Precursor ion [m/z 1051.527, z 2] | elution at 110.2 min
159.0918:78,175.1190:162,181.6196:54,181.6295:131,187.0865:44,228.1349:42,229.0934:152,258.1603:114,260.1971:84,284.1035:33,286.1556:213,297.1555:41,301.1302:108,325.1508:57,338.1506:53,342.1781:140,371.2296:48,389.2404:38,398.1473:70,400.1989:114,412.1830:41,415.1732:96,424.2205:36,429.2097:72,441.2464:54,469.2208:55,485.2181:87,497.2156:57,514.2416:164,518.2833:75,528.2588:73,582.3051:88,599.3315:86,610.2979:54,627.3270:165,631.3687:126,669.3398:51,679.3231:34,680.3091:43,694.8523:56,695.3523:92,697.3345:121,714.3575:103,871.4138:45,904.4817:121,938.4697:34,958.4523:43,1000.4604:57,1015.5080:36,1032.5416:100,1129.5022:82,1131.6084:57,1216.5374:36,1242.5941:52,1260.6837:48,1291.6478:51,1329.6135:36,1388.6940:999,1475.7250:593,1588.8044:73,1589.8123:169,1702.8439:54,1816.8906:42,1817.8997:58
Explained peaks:
* 1388.6940 = y11
* 1475.7250 = y12
* 286.1556 = b2
* 627.3270 = b5
* 514.2416 = b4
* 229.0934 = internal NN
* 342.1781 = internal NNL
* 631.3687 = y5
* 904.4817 = y7
* 697.3345 = b6-NH3
* 258.1603 = a2
* 400.1989 = b3
* 301.1302 = internal WN
* 714.3575 = b6
* 1032.5416 = y8
* 415.1732 = internal WNN
* 695.3523 = y11 2+ isotope
* 485.2181 = internal PC(cam)VQ
* 599.3315 = a5
* 260.1971 = y2
* 159.0918 = imm W
* 518.2833 = y4
* 1588.8044 = y13
* 528.2588 = internal WNNL
* 429.2097 = internal NNLS
* 1817.8997 = y15 isotope
* 1131.6084 = y9
* 497.2156 = b4-NH3
* 694.8523 = y11 2+
* 1702.8439 = y14
* 610.2979 = b5-NH3
* 1291.6478 = y10
* 371.2296 = y3-H2O
* 228.1349 = internal NL
* 1816.8906 = y15
* 389.2404 = y3
* 1015.5080 = y8-NH3
What it could be:
1. VWNNLSPC(cam)VQC(cam)ILEELK, 99%
Modified residues: carbamidomethylation on C8 and carbamidomethylation on C11
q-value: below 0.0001

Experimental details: Organism(s): Cricetulus griseus. Experimental condition: strain: CHO-K1GS (non-antibody producing); material: cell pellet; medium: CD FortiCHO with 4 mM L-glutamine; treatment: cycloheximide before harvest; dose: 100 µg/ml for 5 min; time: 96 h (exponential phase). Digest: trypsin. Instrument used: Orbitrap Eclipse. Fragmentation used: HCD.